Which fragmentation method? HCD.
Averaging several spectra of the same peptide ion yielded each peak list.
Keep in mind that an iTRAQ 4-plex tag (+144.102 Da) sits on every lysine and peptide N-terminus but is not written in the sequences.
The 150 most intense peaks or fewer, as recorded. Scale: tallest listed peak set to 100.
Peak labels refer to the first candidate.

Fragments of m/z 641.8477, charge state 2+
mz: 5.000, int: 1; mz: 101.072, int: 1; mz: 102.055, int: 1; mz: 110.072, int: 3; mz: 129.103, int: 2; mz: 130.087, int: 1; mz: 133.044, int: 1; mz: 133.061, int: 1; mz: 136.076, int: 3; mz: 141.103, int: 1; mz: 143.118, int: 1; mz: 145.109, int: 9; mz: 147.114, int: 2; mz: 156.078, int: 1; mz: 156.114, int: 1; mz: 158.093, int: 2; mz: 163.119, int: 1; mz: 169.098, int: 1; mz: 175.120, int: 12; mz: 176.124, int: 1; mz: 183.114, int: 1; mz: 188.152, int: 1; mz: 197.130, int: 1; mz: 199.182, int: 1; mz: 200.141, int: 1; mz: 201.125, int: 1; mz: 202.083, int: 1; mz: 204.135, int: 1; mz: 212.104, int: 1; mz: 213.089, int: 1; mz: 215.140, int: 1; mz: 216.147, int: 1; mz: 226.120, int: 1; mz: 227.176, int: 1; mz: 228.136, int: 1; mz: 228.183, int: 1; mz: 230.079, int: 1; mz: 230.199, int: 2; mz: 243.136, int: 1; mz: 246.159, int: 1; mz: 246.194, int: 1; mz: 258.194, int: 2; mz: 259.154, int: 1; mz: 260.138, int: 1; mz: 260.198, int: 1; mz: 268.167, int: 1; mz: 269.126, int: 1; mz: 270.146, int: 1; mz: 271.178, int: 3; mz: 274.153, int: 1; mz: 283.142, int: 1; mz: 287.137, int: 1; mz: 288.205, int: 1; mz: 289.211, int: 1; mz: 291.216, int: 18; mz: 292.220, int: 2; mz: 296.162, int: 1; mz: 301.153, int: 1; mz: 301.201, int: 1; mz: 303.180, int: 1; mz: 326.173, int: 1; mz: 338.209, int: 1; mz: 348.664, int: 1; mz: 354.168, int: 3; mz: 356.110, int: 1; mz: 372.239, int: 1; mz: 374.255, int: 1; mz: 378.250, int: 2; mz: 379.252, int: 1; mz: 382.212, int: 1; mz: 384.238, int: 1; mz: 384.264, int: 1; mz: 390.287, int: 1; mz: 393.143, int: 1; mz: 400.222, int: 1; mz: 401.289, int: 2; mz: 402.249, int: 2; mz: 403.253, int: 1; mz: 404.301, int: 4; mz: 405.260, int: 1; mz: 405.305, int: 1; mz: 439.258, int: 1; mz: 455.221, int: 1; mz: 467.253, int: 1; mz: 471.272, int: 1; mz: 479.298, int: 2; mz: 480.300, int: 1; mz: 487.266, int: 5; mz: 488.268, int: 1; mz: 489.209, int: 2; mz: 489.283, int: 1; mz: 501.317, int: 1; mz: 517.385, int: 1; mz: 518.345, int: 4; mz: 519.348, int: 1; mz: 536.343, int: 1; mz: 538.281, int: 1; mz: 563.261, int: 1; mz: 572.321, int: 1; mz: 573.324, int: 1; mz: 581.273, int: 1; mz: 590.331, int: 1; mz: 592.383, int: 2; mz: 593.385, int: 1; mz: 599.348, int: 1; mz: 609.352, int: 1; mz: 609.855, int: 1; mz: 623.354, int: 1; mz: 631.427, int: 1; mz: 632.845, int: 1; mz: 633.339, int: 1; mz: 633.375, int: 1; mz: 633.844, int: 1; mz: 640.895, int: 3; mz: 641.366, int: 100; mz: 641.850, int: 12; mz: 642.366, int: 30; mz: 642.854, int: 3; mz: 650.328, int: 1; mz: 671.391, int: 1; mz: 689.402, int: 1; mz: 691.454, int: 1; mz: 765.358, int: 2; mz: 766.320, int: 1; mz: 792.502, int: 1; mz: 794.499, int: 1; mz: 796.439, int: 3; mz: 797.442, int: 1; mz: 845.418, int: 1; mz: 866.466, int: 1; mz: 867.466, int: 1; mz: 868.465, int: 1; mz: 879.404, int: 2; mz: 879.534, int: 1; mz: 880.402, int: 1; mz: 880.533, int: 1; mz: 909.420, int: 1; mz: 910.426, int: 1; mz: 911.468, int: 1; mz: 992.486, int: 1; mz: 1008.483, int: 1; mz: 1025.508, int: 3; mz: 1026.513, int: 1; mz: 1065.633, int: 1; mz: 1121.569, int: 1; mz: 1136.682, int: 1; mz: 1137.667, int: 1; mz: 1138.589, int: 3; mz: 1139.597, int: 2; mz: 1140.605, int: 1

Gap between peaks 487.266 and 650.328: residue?
The match is tyrosine (Y): gap 163.062, residue mass 163.063.

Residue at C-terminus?
K, that is, lysine.

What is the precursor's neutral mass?
1281.681 Da, which is the difference m/z − 1.00728 multiplied by 2.

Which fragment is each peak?
- 291.22: y1
- 404.30: y2
- 518.35: y3
- 633.38: y4
- 796.44: y5
- 911.47: y6
- 1025.51: y7
- 258.19: b1
- 372.24: b2
- 487.27: b3
- 650.33: b4
- 765.36: b5
- 879.40: b6
- 992.49: b7
- 501.32: y3-NH3
- 1008.48: y7-NH3
- 230.20: a1
- 632.85: p-H2O^2+
- 641.85: p^2+
- 393.14: int NDY
- 136.08: immonium Y
- 145.11: intact tag
- 292.22: y1 13C
- 405.31: y2 13C
- 488.27: b3 13C
- 519.35: y3 13C
- 633.34: p-H2O^2+ 13C
- 633.84: p-H2O^2+ 13C2
- 797.44: y5 13C
- 880.40: b6 13C
- 1026.51: y7 13C

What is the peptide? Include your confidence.
INDYDNIK - confident